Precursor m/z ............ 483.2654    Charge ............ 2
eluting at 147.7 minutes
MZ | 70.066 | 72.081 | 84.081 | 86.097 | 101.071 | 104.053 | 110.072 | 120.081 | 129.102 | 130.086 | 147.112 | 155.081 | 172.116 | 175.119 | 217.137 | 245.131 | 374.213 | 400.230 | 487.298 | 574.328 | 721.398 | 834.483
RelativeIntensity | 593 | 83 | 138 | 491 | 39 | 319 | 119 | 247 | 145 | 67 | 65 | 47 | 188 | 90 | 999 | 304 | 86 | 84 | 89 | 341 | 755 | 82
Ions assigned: 86.097 -> imm. L/I; 101.071 -> imm. Q; 104.053 -> imm. M; 120.081 -> imm. F; 175.119 -> y1; 217.137 -> a2; 245.131 -> b2; 374.213 -> y3; 487.298 -> y4; 574.328 -> y5; 721.398 -> y6; 834.483 -> y7
Likeliest peptide: MLFSLAQR [confident]
Elemental formula: C43H72N12O11S; Calculated mass: 964.5164 Da; Mass error: -0.2 ppm; Intensity explained: 72%; Source protein: Gamma-aminobutyrate permease (gabP-II, Q88JV4); Organism: Pseudomonas putida; Order taken from the database: A6-Q7

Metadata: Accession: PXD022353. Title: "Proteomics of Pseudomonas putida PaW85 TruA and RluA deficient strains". Organism: Pseudomonas putida KT2440. The sample: strain: PaW85 (KT2440 isogenic); material: whole cells; genotype: wild type; medium: M9 glucose + casamino acids; time: mid-log phase. The peptides come from proteins digested with trypsin. The data come from LTQ Orbitrap XL.